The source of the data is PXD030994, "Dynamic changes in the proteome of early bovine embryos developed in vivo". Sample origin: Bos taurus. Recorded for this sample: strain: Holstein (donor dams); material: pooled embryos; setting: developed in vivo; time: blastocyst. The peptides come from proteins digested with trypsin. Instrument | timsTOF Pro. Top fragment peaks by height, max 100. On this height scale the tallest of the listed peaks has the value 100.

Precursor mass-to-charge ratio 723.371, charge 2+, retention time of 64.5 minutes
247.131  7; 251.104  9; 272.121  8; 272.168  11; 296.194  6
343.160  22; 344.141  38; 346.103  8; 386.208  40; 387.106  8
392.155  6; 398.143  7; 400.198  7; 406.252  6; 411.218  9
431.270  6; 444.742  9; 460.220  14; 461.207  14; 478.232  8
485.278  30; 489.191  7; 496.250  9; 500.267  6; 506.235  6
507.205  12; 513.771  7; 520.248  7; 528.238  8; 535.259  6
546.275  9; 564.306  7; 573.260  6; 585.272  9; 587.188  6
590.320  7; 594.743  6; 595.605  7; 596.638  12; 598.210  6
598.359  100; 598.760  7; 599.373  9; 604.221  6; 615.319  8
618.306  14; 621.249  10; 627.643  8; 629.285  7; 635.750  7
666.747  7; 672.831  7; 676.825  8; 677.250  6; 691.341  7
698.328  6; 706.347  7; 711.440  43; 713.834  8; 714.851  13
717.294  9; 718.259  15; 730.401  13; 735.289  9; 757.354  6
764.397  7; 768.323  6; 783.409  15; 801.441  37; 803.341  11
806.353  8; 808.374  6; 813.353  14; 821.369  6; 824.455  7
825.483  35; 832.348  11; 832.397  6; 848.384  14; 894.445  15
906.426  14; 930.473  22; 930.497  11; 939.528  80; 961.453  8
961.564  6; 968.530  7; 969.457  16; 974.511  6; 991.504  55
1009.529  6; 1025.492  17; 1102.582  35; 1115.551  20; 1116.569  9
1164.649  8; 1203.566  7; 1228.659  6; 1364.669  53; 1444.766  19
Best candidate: DDLYNNLIVNPR
Assignment confidence: 0.99
Mods: none
Calculated mass: 1444.7310 Da
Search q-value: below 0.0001
Source protein: Arginase-2, mitochondrial (ARG2, Q58DL1)
Organism: Bos taurus
Observed mass: 1444.727 Da
Order taken from the database: D1-L3, P11-R12
Annotation:
y5	598.359
y8	939.528
y6	711.440
y3	386.208
b3	344.141
y9	1102.582
y7	825.483
y4	485.278
b6-NH3	718.259
b7	848.384
parent-NH3++	714.851
b4	507.205
y2	272.168
b5	621.249
b6	735.289
b8	961.453
b4-H2O	489.191
int(YNN)	392.155
b5-NH3	604.221
Probably co-isolated: AFLGQEAGNLADLK [z=2] - y7 730.401, y8 801.441, y9 930.473, y11 1115.551